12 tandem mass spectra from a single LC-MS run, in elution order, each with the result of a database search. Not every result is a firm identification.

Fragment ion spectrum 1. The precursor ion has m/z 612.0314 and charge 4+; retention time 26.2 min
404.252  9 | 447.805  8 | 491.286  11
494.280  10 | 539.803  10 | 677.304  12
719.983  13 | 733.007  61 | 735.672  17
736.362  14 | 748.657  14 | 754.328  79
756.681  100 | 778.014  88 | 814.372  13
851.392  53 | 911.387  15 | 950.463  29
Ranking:
1. IANEM[+15.9949]DKGM[+15.9949]ETDKVDMNSISGK (0.90)
PTMs: oxidation on M5 and oxidation on M9; Theoretical neutral mass: 2444.0869 Da; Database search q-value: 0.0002
Peaks accounted for:
- 404.252: y4
- 491.286: y5
- 736.362: y7
- 754.328: y20+++
- 778.014: y21+++
- 814.372: y15++
- 851.392: y8
- 950.463: y9

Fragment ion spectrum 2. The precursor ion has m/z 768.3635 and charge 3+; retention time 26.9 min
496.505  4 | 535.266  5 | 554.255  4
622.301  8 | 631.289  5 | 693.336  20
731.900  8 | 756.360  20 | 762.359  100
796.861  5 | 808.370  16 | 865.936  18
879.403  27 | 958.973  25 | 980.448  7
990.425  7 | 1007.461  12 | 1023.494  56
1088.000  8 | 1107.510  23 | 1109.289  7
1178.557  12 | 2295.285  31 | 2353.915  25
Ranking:
1. QEEGEGRPLQATQADASMGATR (0.90)
PTMs: none; Theoretical neutral mass: 2302.0608 Da; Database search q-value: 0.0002
Peaks accounted for:
- 535.266: y5
- 554.255: b10-NH3++
- 622.301: y6
- 693.336: y7
- 762.359: parent-H2O+++
- 796.861: b15-H2O++
- 808.370: y8
- 865.936: y17++
- 879.403: y9
- 958.973: y19++
- 990.425: y10-NH3
- 1007.461: y10
- 1023.494: y20++
- 1088.000: y21++
- 1107.510: b10-NH3
- 1178.557: b11-NH3

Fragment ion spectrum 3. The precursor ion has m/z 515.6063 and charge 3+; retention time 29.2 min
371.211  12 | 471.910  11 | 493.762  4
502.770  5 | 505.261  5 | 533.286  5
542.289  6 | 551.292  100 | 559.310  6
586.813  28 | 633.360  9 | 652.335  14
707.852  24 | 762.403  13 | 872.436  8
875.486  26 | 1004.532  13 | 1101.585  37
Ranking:
1. LQMAPELEKETGAK (0.99)
PTMs: none; Theoretical neutral mass: 1543.7916 Da; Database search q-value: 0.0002
Peaks accounted for:
- 493.762: y9-H2O++
- 502.770: y9++
- 505.261: y5
- 542.289: y10-H2O++
- 551.292: y10++
- 586.813: y11++
- 633.360: y6
- 652.335: y12++
- 707.852: y13-NH3++
- 762.403: y7
- 875.486: y8
- 1004.532: y9
- 1101.585: y10

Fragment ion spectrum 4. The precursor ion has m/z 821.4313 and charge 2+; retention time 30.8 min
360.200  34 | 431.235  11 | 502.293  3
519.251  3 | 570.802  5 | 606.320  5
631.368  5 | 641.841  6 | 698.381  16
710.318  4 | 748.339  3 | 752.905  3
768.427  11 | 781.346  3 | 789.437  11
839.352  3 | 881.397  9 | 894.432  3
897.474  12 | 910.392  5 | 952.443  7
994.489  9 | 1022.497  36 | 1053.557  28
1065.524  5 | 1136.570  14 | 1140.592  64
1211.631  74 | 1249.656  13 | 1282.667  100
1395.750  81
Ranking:
1. M[+15.9949]VLAASGVEHEELLK (0.98)
PTMs: oxidation on M1; Theoretical neutral mass: 1640.8444 Da; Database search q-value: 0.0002
Peaks accounted for:
- 360.200: b3
- 431.235: b4
- 570.802: y10++
- 606.320: y11++
- 631.368: y5
- 641.841: y12++
- 698.381: y13++
- 768.427: y6
- 789.437: parent-CH4SO++
- 897.474: y7
- 1053.557: y9
- 1140.592: y10
- 1211.631: y11
- 1282.667: y12
- 1395.750: y13

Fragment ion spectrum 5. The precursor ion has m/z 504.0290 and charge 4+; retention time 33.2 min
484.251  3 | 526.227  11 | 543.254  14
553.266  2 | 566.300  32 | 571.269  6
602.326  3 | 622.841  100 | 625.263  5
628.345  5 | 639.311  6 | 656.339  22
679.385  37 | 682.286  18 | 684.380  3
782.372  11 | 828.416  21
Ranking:
1. KQDGNILLFRPEENAIR (0.90)
PTMs: none; Theoretical neutral mass: 2012.0803 Da; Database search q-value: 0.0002
Peaks accounted for:
- 484.251: y8-NH3++
- 526.227: b5-NH3
- 543.254: b5
- 566.300: y9++
- 602.326: y5
- 622.841: y10++
- 628.345: a6
- 639.311: b6-NH3
- 656.339: b6
- 679.385: y11++
- 828.416: y7

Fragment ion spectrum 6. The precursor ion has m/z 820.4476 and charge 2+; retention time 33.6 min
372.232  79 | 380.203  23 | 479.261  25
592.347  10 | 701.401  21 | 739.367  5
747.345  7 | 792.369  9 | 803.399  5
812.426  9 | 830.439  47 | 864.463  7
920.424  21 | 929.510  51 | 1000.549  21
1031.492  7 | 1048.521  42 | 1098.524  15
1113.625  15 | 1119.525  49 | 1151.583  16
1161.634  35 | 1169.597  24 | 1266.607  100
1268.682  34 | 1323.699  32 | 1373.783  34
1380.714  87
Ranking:
1. HELVLGNTFSAVPGAK (0.90)
PTMs: none; Theoretical neutral mass: 1638.8730 Da; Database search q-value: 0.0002
Peaks accounted for:
- 380.203: y8-NH3++
- 479.261: b4
- 592.347: b5
- 864.463: b8
- 1151.583: b11-H2O
- 1161.634: y12
- 1169.597: b11
- 1268.682: b12
- 1373.783: y14

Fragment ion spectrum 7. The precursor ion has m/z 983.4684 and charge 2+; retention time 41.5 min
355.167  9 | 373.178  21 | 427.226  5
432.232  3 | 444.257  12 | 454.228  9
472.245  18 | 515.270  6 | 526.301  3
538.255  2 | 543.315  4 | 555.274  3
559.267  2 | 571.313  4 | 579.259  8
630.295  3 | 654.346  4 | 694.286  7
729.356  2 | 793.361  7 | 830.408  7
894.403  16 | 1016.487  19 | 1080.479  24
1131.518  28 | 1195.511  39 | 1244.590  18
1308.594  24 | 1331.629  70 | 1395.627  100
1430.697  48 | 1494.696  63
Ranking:
1. TGVDVVSLDWTVDM[+15.9949]AEGR (0.99)
PTMs: oxidation on M14; Theoretical neutral mass: 1964.9150 Da; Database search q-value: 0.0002
Peaks accounted for:
- 373.178: b4
- 454.228: b5-H2O
- 472.245: b5
- 543.315: a6
- 571.313: b6
- 579.259: y5
- 694.286: y6
- 729.356: y7-CH4SO
- 793.361: y7
- 830.408: y8-CH4SO
- 894.403: y8
- 1016.487: y9-CH4SO
- 1080.479: y9
- 1131.518: y10-CH4SO
- 1195.511: y10
- 1244.590: y11-CH4SO
- 1308.594: y11
- 1331.629: y12-CH4SO
- 1395.627: y12
- 1430.697: y13-CH4SO
- 1494.696: y13

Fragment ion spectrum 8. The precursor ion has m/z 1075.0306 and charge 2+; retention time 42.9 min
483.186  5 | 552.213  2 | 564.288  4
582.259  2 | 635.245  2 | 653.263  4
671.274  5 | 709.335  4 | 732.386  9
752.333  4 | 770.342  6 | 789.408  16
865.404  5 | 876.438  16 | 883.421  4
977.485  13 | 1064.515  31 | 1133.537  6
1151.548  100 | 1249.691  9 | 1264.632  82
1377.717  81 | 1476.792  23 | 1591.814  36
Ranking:
1. EDKSM[+15.9949]SITRSLLFDFTDK (0.60)
2. something else (0.40)
Peaks accounted for:
- 1064.515: b9
- 1133.537: b10-H2O
- 1151.548: b10
- 1264.632: b11
- 1377.717: b12
Looks chimeric with: TSYGFDVLLSSTSGPAFNAGR/2 at m/z 1074.03, with y5 564.288, y9 876.438, b8 883.421, y10 977.485, y16 1591.814

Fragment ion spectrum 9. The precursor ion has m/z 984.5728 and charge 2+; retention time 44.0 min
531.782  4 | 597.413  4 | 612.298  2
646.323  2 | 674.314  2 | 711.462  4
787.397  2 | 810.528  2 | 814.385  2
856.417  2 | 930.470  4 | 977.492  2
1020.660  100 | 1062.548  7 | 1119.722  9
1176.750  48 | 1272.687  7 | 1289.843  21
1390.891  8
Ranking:
1. TFASGNTLGVPLVNPLLVR (0.90)
PTMs: none; Theoretical neutral mass: 1967.1204 Da; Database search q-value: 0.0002
Peaks accounted for:
- 597.413: y5
- 711.462: y6
- 810.528: y7
- 930.470: b10-H2O
- 1020.660: y9
- 1119.722: y10
- 1176.750: y11
- 1289.843: y12
- 1390.891: y13

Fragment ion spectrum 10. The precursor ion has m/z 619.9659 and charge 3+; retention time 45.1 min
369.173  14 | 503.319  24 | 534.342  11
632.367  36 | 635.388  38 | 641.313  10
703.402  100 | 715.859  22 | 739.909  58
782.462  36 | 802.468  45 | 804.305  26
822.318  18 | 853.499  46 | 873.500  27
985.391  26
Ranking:
1. DYEDGLEYAVAESVIGK (0.90)
PTMs: none; Theoretical neutral mass: 1856.8680 Da; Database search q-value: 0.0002
Peaks accounted for:
- 503.319: y5
- 632.367: y6
- 703.402: y7
- 802.468: y8
- 804.305: b7-H2O
- 822.318: b7
- 873.500: y9
- 985.391: b8

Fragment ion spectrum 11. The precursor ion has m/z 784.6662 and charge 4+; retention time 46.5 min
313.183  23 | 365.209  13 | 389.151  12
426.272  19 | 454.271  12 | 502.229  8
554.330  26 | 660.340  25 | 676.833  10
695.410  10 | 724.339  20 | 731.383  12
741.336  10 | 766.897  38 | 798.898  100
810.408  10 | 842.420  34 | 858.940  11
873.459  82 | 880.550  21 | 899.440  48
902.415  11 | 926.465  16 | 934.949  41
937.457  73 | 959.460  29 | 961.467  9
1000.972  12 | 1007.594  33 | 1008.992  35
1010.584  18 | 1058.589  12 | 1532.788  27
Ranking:
1. AGLALQPIATALFANSPFTEGKPNGFLSM[+15.9949]R (0.90)
PTMs: oxidation on M29; Theoretical neutral mass: 3134.6223 Da; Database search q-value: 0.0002
Peaks accounted for:
- 313.183: b4
- 426.272: b5
- 554.330: b6
- 660.340: int(PFTEGK)
- 676.833: y12++
- 766.897: y14-CH4SO++
- 798.898: y14++
- 810.408: y15-CH4SO++
- 842.420: y15++
- 873.459: y8-CH4SO
- 899.440: y16++
- 934.949: y17++
- 937.457: y8
- 1007.594: b11
- 1532.788: y29++

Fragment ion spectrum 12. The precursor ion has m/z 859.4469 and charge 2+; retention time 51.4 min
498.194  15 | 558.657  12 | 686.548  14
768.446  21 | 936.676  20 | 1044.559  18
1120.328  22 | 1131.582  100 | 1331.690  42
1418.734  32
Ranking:
1. DLASSLSEFGLIYFR (0.90)
PTMs: none; Theoretical neutral mass: 1716.8723 Da; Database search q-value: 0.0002
Peaks accounted for:
- 768.446: y6
- 1044.559: y8
- 1131.582: y9
- 1331.690: y11
- 1418.734: y12

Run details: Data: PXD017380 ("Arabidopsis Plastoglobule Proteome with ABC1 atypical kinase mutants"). The sample was sourced from Arabidopsis thaliana. Conditions of this sample: strain: Col-0; time: 2.5 weeks growth; medium: soil, 16 hour photoperiod. The protease used was trypsin. Source instrument: Q Exactive.